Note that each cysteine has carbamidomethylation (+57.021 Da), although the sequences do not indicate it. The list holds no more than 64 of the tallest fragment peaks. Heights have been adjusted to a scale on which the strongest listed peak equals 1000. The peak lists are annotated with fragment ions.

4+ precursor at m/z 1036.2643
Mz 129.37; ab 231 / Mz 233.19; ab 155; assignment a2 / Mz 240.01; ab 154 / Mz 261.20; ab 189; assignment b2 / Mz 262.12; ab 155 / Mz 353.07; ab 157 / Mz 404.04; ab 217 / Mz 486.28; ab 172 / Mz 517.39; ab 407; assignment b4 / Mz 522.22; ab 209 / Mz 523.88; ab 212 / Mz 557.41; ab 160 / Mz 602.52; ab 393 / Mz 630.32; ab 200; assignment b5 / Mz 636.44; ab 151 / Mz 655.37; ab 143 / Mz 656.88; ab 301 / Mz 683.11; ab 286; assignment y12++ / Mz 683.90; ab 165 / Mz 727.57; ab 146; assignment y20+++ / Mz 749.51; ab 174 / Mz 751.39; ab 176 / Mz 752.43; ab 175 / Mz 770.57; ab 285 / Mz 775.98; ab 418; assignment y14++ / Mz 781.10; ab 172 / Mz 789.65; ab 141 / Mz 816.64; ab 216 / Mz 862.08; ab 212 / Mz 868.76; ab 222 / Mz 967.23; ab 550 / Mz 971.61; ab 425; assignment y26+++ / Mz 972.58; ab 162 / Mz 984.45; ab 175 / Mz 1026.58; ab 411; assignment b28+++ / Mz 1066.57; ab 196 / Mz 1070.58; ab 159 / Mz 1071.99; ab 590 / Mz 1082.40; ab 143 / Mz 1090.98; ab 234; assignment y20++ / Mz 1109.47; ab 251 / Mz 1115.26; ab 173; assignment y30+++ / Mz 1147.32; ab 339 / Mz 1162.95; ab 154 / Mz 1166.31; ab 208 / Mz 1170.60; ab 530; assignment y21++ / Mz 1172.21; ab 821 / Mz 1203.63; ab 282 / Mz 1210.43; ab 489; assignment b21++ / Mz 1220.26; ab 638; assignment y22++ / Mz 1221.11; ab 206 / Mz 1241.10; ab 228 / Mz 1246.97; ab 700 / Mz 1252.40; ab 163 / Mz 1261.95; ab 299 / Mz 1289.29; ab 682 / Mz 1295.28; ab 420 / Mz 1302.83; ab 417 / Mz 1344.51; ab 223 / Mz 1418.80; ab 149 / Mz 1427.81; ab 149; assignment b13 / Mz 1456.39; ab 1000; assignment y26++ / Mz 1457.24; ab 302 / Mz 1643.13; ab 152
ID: LFQQLGLMTAKPVLYVCNVDEGDADKGNDKSQAVFDR, 0.90
Theoretical neutral mass: 4141.0249 Da; Mass error: +0.8 ppm; Cleavages seen: 13 of 36; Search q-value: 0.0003; Source protein: Ribosome-binding ATPase YchF (ychF, A0AAX3W8B4); Position in protein: 191-227; Measured neutral mass: 4141.028 Da; Order not fixed by the main ion series: L1-F2, G6-L7, M8-K11, P12-V13, L14-Y15, N18-E21, G22-D23, A24-D25, K26-N28, D29-R37

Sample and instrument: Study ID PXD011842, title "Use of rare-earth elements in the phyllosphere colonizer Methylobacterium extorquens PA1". Sample origin: Methylorubrum extorquens PA1. Conditions of this sample: strain: PA1; material: bacterial cells. Peptides were generated by digestion with trypsin. Which instrument and fragmentation? Orbitrap Fusion and HCD. Low-resolution MS/MS; allow 0.5 m/z on fragment masses.